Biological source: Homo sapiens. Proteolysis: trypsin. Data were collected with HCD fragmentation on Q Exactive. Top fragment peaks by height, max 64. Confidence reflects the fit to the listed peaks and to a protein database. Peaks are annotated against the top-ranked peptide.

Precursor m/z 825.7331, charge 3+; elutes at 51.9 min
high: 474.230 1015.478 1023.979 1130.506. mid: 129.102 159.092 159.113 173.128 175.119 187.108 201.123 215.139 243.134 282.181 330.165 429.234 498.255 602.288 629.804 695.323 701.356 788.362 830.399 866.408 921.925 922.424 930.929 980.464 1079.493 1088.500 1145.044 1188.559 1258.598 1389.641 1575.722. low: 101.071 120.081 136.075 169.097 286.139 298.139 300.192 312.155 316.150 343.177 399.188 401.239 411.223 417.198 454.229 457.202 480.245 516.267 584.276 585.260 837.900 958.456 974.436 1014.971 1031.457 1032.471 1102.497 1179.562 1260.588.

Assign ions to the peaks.
101.071 → imm(Q)
159.092 → imm(W)
159.113 → a2
169.097 → b2-H2O
173.128 → int(SL-CO)
175.119 → y1
187.108 → b2
201.123 → int(SL)
215.139 → int(LE-CO)
243.134 → int(LE)
282.181 → b3-H2O
286.139 → int(VEG)
298.139 → int(ESV-H2O)
300.192 → b3
312.155 → int(SLE-H2O)
316.150 → int(ESV)
330.165 → int(SLE)
343.177 → int(GVW)
401.239 → a4
411.223 → b4-H2O
417.198 → int(VWM)
429.234 → b4
454.229 → int(EVQP)
457.202 → y4-NH3
474.230 → y4
498.255 → b5-H2O
516.267 → b5
584.276 → y5-H2O
585.260 → y5-NH3
602.288 → y5
629.804 → y11++
695.323 → y12++
701.356 → y6
788.362 → y13++
830.399 → y7
837.900 → y14++
866.408 → y15++
921.925 → y16-H2O++
922.424 → y16-NH3++
930.929 → y16++
958.456 → y8
980.464 → y17++
1014.971 → y18-H2O++
1015.478 → y9
1023.979 → y18++
1079.493 → y19-H2O++
1088.500 → y19++
1130.506 → y10
1145.044 → y20++
1179.562 → y21-H2O++
1188.559 → y21++
1258.598 → y11
1389.641 → y12
1575.722 → y13

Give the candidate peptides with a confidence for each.
1) VSLESVEGVWMKDGQEVQPSDR, probability 0.99

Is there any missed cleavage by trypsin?
The peptide has 1, after K12.